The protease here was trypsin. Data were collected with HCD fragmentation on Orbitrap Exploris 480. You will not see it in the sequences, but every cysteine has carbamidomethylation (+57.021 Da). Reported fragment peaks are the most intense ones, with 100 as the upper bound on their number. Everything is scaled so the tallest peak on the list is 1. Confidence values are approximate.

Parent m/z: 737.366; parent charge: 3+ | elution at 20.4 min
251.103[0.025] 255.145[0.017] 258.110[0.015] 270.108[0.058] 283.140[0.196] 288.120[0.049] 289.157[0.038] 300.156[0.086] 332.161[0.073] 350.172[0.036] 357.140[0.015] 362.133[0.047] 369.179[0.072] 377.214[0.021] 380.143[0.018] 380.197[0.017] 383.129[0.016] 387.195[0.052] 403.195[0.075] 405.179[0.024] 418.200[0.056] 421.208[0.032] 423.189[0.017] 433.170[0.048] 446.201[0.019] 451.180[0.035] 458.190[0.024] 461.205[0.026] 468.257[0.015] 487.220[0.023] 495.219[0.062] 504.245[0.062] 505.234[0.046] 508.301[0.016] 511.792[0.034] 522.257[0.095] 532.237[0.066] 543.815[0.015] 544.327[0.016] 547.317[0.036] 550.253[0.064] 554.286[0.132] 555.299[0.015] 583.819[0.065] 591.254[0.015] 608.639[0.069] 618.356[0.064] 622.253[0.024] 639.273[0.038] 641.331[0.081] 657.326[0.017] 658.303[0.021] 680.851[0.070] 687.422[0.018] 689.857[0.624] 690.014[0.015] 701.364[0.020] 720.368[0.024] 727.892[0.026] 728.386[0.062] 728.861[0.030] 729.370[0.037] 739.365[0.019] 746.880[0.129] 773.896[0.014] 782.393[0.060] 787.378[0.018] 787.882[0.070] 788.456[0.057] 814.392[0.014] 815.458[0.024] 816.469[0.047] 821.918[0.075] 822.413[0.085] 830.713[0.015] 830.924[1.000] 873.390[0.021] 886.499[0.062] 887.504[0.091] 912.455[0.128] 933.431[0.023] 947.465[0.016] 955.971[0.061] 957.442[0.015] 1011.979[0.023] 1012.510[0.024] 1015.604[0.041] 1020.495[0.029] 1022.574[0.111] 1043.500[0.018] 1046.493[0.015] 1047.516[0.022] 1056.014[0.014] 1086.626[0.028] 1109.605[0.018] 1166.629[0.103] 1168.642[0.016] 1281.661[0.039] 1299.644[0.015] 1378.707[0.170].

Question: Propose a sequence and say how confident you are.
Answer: VAESYPANPN[Deamidated]GSPHGIAGLTTR - 99%

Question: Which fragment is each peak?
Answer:
251.103,internal SY
270.108,internal PN[Deamidated]G
283.140,internal PAN
288.120,internal AES
300.156,b3
332.161,internal YPA
357.140,internal PN[Deamidated]GS
362.133,internal ESY-H2O
369.179,b4-H2O
377.214,y3
380.143,internal ESY
446.201,internal YPAN
451.180,internal AESY
495.219,internal PANPN[Deamidated]
511.792,y10++
522.257,a5
532.237,b5-H2O
547.317,y5
550.253,b5
555.299,y11++
583.819,y12++
591.254,internal PN[Deamidated]GSPH
618.356,y6
641.331,y13++
680.851,y14-H2O++
689.857,y14++
746.880,y15++
782.393,y16++
788.456,y8
821.918,y17-H2O++
822.413,y17-NH3++
830.924,y17++
912.455,y18++
947.465,y19-NH3++
955.971,y19++
1011.979,y20-NH3++
1020.495,y20++
1022.574,y10
1056.014,y21++
1109.605,y11
1166.629,y12
1281.661,y13
1378.707,y14

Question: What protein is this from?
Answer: Phosphoribosylformylglycinamidine synthase (purL, Q1D9V4), residues 1233 to 1254.